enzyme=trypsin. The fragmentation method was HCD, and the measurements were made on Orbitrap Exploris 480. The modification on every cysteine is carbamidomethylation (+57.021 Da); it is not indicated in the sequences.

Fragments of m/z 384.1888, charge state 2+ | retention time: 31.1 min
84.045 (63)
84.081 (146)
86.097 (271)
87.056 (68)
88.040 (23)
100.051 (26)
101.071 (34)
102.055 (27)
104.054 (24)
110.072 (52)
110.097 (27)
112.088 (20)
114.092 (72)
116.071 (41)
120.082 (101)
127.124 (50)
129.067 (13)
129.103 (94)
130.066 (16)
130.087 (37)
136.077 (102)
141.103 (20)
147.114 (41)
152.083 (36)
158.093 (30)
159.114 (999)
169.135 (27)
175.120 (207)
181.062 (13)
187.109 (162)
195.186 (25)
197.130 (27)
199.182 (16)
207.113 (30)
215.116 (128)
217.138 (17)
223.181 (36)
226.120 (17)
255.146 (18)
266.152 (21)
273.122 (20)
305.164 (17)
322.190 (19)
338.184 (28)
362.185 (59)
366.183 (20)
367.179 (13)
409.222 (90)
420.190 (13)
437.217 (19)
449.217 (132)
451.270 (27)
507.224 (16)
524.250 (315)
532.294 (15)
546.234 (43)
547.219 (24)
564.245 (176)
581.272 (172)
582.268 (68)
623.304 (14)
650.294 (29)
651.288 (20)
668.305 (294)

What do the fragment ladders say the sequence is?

Given a precursor m/z of 384.1888 and a charge of 2+, the neutral mass equals 766.363 Da.

Stepping through the y ions from the C-terminus, beginning from water plus a proton (19.018):
y1 175.120: +156.102 = R
y3 437.217: +262.097 = a gap that may be D + F, or M + M (this step gives no order)
y4 524.250: +87.033 = S
y5 581.272: +57.022 = G
y6 668.305: +87.033 = S
From: last y ion; to: whole peptide (MH+); difference: 99.07 = V

Result: VSGS[262.097 Da]R, incomplete where a mass is shown.

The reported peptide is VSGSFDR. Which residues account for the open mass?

262.097: FD, 262.095 by calculation
The peptide's calculated mass is 766.361 Da.

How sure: 0.99
Annotation: Imm-D (88.04), Imm-R-NH3 (112.09), Imm-F (120.08), y1-NH3 (158.09), a2 (159.11), y1 (175.12), b2 (187.11), b3-H2O (226.12), y2-NH3 (273.12), y3-NH3 (420.19), y3 (437.22), y4-NH3 (507.22), y4 (524.25), y5-NH3 (564.25), y5 (581.27), y6-H2O (650.29), y6 (668.31)